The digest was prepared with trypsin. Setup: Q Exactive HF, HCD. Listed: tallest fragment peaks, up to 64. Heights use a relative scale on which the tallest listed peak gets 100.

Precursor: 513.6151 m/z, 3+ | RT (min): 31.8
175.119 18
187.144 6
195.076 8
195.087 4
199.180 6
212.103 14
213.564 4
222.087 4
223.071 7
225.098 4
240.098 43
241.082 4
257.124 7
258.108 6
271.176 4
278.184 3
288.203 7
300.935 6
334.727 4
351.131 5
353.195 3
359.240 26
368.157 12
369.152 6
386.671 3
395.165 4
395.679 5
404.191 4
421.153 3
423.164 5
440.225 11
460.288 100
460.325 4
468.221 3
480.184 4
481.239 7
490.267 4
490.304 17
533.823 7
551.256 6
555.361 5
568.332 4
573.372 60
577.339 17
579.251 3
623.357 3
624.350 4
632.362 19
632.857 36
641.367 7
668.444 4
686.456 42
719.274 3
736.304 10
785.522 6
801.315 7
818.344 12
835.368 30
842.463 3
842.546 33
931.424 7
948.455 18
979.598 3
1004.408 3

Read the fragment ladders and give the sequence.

The neutral mass of the precursor (m/z 513.6151, 3+) is 1537.823 Da.

y series from the C-terminal end, starting value H2O + H+ (19.018):
y1 175.119: +156.101 = R
y2 288.203: +113.084 = L/I
y3 359.240: +71.037 = A
y4 460.288: +101.048 = T
y5 573.372: +113.084 = L/I
y6 686.456: +113.084 = L/I
y7 785.522: +99.066 = V
y8 842.546: +57.024 = G
y9 979.598: +137.052 = H
Remaining mass between the last y ion and MH+: 559.23 = a stretch that the mass alone does not identify

Reading, N- to C-terminus: [gap 559.23]HGVLLTALR (unresolved stretches are given as masses). I and L are not distinguished.

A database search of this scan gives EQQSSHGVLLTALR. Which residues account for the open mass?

The gap of 559.23 is EQQSS, calculated 559.224.
Its calculated mass is 1537.821 Da, and the precursor gives 1537.823.

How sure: 0.99
Fragment ions:
460.288 y4
573.372 y5
240.098 b2-18
686.456 y6
632.857 y12-17^2
842.546 y8
835.368 b8-18
359.240 y3
632.362 y12-18^2
948.455 b9-18
175.119 y1
577.339 y11^2
490.304 y9^2
368.157 b3-18
736.304 b7-18
641.367 y12^2
257.124 int. QQ
533.823 y10^2
288.203 y2
369.152 int. SSHG
785.522 y7
258.108 b2
555.361 y5-18
195.087 int. HG
241.082 b2-17
225.098 int. SH
334.727 y6-18^2
568.332 y11-18^2
271.176 y2-17
668.444 y6-18
278.184 y5-18^2
979.598 y9